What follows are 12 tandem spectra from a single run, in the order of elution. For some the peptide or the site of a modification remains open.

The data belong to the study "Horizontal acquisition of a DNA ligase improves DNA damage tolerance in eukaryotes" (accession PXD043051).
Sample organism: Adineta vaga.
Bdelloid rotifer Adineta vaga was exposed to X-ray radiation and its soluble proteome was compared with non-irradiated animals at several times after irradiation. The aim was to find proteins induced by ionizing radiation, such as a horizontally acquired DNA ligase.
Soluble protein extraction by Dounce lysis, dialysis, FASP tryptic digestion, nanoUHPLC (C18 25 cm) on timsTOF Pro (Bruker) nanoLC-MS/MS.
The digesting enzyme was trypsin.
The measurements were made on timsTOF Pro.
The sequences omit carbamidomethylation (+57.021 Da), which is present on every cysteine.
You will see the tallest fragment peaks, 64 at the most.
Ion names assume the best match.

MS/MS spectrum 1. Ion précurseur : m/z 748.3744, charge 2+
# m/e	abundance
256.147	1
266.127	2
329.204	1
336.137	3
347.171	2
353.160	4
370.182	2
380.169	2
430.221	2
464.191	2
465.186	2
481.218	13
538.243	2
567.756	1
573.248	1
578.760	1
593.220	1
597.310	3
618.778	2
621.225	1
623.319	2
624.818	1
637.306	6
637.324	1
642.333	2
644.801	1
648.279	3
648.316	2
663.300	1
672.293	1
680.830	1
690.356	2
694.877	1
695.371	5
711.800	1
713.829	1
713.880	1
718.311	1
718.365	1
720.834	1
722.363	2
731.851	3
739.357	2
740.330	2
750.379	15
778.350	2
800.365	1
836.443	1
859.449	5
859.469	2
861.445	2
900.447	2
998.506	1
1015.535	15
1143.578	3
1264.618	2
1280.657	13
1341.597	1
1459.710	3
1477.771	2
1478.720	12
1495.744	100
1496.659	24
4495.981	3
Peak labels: 347.171 [y3+ +DGR], 597.310 [y5+ +IH], 859.449 [y7+ +YV], 430.221 [y7++], 1015.535 [y9+ +GV], 1143.578 [y10+ +Q], 1280.657 [y11+ +H], 353.160 [b3+ +TNH], 481.218 [b4+ +Q], 538.243 [b5+ +G], 637.306 [b6+ +V], 800.365 [b7+ +Y], 1264.618 [b11+], 998.506 [y9-NH3+], 336.137 [b3-NH3+], 464.191 [b4-NH3+], 1495.744 [prec+], 380.169 [int NHQ]
Proposed sequence: TNHQGVYVIHDGR
Match confidence: 99%
Explained intensity: 59%
Precursor neutral mass: 1494.734 Da

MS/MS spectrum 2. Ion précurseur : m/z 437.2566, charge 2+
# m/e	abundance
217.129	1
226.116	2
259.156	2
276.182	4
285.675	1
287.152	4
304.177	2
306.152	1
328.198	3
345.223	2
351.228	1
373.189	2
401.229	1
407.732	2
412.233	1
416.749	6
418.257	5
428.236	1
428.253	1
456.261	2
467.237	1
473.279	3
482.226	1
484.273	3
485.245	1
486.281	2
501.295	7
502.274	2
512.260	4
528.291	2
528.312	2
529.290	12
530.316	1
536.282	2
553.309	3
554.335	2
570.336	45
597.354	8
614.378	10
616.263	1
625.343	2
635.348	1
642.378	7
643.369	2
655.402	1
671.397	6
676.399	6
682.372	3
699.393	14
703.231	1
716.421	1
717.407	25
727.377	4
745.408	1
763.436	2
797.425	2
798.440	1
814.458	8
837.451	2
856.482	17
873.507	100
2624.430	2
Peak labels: 345.223 [y3+ +LGR], 473.279 [y4+ +Q], 570.336 [y5+ +P], 285.675 [y5++], 717.407 [y6+ +F], 304.177 [b2+ +RF], 401.229 [b3+ +P], 529.290 [b4+ +Q], 642.378 [b5+ +L], 699.393 [b6+ +G], 328.198 [y3-NH3+], 456.261 [y4-NH3+], 553.309 [y5-NH3+], 287.152 [b2-NH3+], 512.260 [b4-NH3+], 625.343 [b5-NH3+], 682.372 [b6-NH3+], 276.182 [a2+], 501.295 [a4+], 614.378 [a5+], 671.397 [a6+], 428.253 [prec-H2O++], 873.507 [prec+], 373.189 [int FPQ]
Proposed sequence: RFPQLGR
Match confidence: 99%
Explained intensity: 72%
Precursor neutral mass: 872.499 Da

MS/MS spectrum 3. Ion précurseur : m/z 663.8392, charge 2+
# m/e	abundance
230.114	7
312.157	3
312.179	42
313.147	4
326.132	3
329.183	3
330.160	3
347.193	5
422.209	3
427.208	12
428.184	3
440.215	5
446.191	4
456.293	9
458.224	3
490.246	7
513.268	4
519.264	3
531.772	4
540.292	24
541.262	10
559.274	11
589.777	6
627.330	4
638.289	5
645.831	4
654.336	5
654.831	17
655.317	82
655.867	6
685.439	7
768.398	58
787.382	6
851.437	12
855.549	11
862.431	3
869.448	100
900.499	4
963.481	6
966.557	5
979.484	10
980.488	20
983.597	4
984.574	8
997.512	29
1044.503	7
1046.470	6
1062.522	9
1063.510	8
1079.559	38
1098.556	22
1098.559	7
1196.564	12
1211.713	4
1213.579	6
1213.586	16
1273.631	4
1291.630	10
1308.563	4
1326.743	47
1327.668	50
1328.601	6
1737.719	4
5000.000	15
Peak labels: 312.179 [y2+ +HR], 427.208 [y3+ +D], 540.292 [y4+ +I], 655.317 [y5+ +D], 768.398 [y6+ +I], 869.448 [y7+ +T], 997.512 [y8+ +Q], 1098.556 [y9+ +T], 1213.579 [y10+ +D], 330.160 [b3+ +LDT], 458.224 [b4+ +Q], 559.274 [b5+ +T], 787.382 [b7+ +ID], 638.289 [y5-NH3+], 851.437 [y7-H2O+], 979.484 [y8-H2O+], 980.488 [y8-NH3+], 490.246 [y8-H2O++], 1196.564 [y10-NH3+], 312.157 [b3-H2O+], 440.215 [b4-H2O+], 541.262 [b5-H2O+], 654.336 [b6-H2O+], 654.831 [prec-H2O++], 230.114 [int TQ], 446.191 [int DTQT]
Proposed sequence: LDTQTIDIDHR
Match confidence: 99%
Explained intensity: 60%
Precursor neutral mass: 1325.664 Da

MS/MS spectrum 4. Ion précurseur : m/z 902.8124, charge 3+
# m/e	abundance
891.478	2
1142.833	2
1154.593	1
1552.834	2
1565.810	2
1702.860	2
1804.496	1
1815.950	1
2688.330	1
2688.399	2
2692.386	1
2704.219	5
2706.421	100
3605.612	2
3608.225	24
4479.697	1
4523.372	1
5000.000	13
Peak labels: 891.478 [y8+], 1552.834 [y14+], 1154.593 [b11+], 1565.810 [b15+], 1702.860 [b16+ +H], 1815.950 [b17+ +L], 2706.421 [prec+]
Proposed sequence: RGQDAIQQLGSPTNVHLLQLDTSSK
Match confidence: 60%
Precursor neutral mass: 2705.415 Da

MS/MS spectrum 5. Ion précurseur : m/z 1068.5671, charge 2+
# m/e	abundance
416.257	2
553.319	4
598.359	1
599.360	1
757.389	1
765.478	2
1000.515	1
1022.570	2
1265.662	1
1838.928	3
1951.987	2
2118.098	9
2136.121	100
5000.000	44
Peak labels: 416.257 [y3+ +QLR], 553.319 [y4+ +H], 765.478 [y6+ +LV], 1022.570 [y8+ +QE], 1265.662 [y10+ +EN], 1838.928 [y15+], 1951.987 [y16+ +L], 598.359 [b6+], 1000.515 [b9+ +LCE], 2136.121 [prec+]
Proposed sequence: LALTQALCENQELVHQLR
Match confidence: 90%
Explained intensity: 68%
Precursor neutral mass: 2135.120 Da

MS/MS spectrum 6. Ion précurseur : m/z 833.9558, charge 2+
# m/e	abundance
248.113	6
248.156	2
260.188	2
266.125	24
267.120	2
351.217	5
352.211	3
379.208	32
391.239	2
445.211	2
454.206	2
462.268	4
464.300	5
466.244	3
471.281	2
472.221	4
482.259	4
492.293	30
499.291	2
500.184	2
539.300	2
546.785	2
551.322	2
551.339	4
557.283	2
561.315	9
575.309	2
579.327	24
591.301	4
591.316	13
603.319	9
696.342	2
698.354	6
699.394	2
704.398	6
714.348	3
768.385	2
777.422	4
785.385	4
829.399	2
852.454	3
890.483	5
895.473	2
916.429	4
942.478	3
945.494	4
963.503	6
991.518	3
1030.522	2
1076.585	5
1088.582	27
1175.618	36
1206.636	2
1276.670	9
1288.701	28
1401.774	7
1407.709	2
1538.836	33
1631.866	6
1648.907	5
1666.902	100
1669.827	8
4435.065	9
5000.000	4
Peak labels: 391.239 [y3+ +MIK], 462.268 [y4+ +A], 591.316 [y5+ +E], 704.398 [y6+ +I], 890.483 [y7+ +W], 991.518 [y8+ +T], 1088.582 [y9+ +P], 1175.618 [y10+ +S], 1288.701 [y11+ +L], 1401.774 [y12+ +I], 1538.836 [y13+ +H], 266.125 [b3+ +GAH], 379.208 [b4+ +I], 492.293 [b5+ +L], 579.327 [b6+ +S], 777.422 [b8+ +PT], 963.503 [b9+ +W], 482.259 [b9++], 1076.585 [b10+ +I], 603.319 [b11++ +E], 1276.670 [b12+ +A], 1407.709 [b13+ +M], 248.113 [b3-H2O+], 561.315 [b6-H2O+], 945.494 [b9-H2O+], 351.217 [a4+], 464.300 [a5+], 1666.902 [prec+], 445.211 [int IEAM], 472.221 [int SPTW], 698.354 [int PTWIEA]
Proposed sequence: GAHILSPTWIEAMIK
Match confidence: 99%
Explained intensity: 82%
Precursor neutral mass: 1665.897 Da

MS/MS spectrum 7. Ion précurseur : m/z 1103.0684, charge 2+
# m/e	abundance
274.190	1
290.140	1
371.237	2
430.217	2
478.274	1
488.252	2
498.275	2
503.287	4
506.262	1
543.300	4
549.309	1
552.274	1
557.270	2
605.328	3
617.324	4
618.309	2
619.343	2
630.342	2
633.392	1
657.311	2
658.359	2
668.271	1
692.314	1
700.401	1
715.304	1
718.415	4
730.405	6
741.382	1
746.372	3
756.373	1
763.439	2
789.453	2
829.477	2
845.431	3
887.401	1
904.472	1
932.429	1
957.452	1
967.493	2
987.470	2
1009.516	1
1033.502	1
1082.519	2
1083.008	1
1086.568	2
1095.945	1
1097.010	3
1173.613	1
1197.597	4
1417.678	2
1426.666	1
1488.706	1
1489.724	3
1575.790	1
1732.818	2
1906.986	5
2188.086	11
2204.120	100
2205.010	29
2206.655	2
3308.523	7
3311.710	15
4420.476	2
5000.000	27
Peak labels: 503.287 [y4+], 618.309 [y5+ +D], 746.372 [y6+ +Q], 845.431 [y7+ +V], 1575.790 [y13+], 1906.986 [y16+ +MIS], 430.217 [b4+], 543.300 [b5+ +I], 630.342 [b6+ +S], 371.237 [y3-NH3+], 1009.516 [y17-NH3++], 1082.519 [b10-H2O+]
Proposed sequence: LGQMISIQDNFLVQDDIQK
Match confidence: 90%
Explained intensity: 10%
Precursor neutral mass: 2204.122 Da

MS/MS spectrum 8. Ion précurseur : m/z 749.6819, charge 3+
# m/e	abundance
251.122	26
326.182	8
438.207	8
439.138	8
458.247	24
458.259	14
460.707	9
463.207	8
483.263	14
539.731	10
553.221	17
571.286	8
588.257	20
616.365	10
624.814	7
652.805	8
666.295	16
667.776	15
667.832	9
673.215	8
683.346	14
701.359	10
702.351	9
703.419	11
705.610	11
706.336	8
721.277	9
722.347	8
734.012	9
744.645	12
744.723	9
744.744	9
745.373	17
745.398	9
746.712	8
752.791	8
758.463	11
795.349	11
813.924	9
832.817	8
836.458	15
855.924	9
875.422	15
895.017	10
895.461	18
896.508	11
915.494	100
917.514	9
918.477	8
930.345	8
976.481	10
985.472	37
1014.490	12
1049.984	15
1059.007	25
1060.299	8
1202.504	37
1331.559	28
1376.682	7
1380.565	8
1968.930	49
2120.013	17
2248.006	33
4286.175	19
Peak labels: 703.419 [y6+], 915.494 [y8+ +PD], 458.247 [y8++], 1968.930 [y16+], 1049.984 [y17-NH3++], 251.122 [a2+]
Proposed sequence: MFCVEHWNVEPDIICLGK
Match confidence: 30%
Other contenders: MFCVEHWNVEPDILCLGK (prob. 30%)
Mass alone cannot separate the I and L versions.
Precursor neutral mass: 2246.024 Da

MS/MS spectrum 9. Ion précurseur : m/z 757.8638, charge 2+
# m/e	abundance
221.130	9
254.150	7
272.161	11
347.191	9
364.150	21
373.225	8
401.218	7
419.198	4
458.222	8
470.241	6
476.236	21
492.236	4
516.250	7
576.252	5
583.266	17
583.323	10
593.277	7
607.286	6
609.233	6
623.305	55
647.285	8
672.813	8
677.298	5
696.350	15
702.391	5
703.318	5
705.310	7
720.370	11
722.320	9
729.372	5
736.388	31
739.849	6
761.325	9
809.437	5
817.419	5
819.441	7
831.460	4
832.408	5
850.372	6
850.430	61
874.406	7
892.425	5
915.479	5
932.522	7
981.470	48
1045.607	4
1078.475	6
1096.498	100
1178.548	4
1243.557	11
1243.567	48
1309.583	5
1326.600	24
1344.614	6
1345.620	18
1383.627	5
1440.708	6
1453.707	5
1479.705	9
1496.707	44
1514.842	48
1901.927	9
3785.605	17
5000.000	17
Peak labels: 347.191 [y3+ +EAK], 476.236 [y4+ +E], 623.305 [y5+ +F], 736.388 [y6+ +L], 850.430 [y7+ +N], 981.470 [y8+ +M], 1096.498 [y9+ +D], 1243.567 [y10+ +F], 1344.614 [y11+ +T], 672.813 [y11++], 272.161 [b3+ +GLT], 892.425 [b8+], 458.222 [y4-H2O+], 1326.600 [y11-H2O+], 254.150 [b3-H2O+], 401.218 [b4-H2O+], 516.250 [b5-H2O+], 647.285 [b6-H2O+], 761.325 [b7-H2O+], 874.406 [b8-H2O+], 364.150 [int TFD]
Proposed sequence: GLTFDMNLFEEAK
Match confidence: 99%
Explained intensity: 55%
Precursor neutral mass: 1513.713 Da
Looks chimeric with: LPVCILVLGMAGSGK (2+), giving 470.241 [b4+], 583.323 [b5+], 607.286 [y7+], 720.370 [y8+], 819.441 [y9+], 932.522 [y10+], 1045.607 [y11+]

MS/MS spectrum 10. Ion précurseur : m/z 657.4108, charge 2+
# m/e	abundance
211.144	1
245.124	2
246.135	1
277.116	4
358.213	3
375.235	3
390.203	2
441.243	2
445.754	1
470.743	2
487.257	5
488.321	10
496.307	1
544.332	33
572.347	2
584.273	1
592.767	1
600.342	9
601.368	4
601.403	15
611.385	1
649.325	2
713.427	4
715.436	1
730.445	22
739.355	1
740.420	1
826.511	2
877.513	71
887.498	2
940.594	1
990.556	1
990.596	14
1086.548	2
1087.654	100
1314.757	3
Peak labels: 375.235 [y3+ +ISR], 488.321 [y4+ +I], 601.403 [y5+ +L], 730.445 [y6+ +E], 877.513 [y7+ +F], 990.596 [y8+ +I], 1087.654 [y9+ +P], 544.332 [y9++], 713.427 [b6+], 826.511 [b7+ +L], 245.124 [y2-NH3+], 358.213 [y3-NH3+], 211.144 [int LP], 390.203 [int IFE], 487.257 [int PIFE], 600.342 [int PIFEL]
Proposed sequence: LLPIFELIISR
Match confidence: 99%
Explained intensity: 90%
Precursor neutral mass: 1312.807 Da

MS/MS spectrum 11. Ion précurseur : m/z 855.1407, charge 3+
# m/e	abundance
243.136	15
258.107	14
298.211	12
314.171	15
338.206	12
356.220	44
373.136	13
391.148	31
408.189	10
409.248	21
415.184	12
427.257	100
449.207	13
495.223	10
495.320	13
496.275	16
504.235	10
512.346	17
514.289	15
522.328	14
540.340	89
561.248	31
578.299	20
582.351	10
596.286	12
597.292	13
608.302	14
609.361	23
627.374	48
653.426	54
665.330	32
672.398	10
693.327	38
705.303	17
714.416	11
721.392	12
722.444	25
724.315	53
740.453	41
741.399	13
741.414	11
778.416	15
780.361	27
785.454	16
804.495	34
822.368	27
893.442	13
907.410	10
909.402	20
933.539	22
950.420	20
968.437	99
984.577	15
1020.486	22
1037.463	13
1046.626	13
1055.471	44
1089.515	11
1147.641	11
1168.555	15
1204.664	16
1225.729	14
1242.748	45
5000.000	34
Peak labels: 804.495 [y7+], 933.539 [y8+ +E], 1046.626 [y9+ +L], 1242.748 [y11+ +PV], 672.398 [y12++ +T], 314.171 [b3+ +AEL], 907.410 [b8+], 1225.729 [y11-NH3+], 597.292 [b6-H2O+], 1089.515 [b10-H2O+]
Proposed sequence: AELATEEYVTLTPVLEGFVILQK
Match confidence: 90%
Explained intensity: 12%
Precursor neutral mass: 2562.400 Da

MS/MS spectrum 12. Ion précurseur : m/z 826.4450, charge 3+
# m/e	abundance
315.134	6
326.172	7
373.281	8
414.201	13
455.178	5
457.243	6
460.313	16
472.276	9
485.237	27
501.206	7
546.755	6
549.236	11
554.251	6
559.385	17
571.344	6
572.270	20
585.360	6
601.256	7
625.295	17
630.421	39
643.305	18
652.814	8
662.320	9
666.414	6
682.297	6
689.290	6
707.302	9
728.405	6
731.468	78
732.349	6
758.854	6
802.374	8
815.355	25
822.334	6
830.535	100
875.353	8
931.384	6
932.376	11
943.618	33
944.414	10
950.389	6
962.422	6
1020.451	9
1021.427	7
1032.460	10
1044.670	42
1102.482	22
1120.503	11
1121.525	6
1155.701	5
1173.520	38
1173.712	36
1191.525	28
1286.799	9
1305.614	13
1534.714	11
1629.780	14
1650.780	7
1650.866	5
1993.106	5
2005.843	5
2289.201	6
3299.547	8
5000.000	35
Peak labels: 373.281 [y3+ +LIK], 460.313 [y4+ +S], 559.385 [y5+ +V], 630.421 [y6+ +A], 731.468 [y7+ +T], 830.535 [y8+ +V], 943.618 [y9+ +L], 1044.670 [y10+ +T], 1173.712 [y11+ +E], 1286.799 [y12+ +I], 1993.106 [y20+], 414.201 [b4+], 485.237 [b5+ +A], 572.270 [b6+ +S], 643.305 [b7+ +A], 815.355 [b9+ +GD], 962.422 [b10+ +F], 1120.503 [b12+ +GT], 1191.525 [b13+ +A], 1534.714 [b16+ +IET], 1155.701 [y11-H2O+], 2289.201 [y23-H2O+], 554.251 [b6-H2O+], 625.295 [b7-H2O+], 944.414 [b10-H2O+], 1102.482 [b12-H2O+], 1173.520 [b13-H2O+], 1629.780 [b17-H2O+], 457.243 [a5+]
Proposed sequence: AVQDASAGDFGTAIETLVTAVSLIK
Match confidence: 99%
Explained intensity: 71%
Precursor neutral mass: 2476.313 Da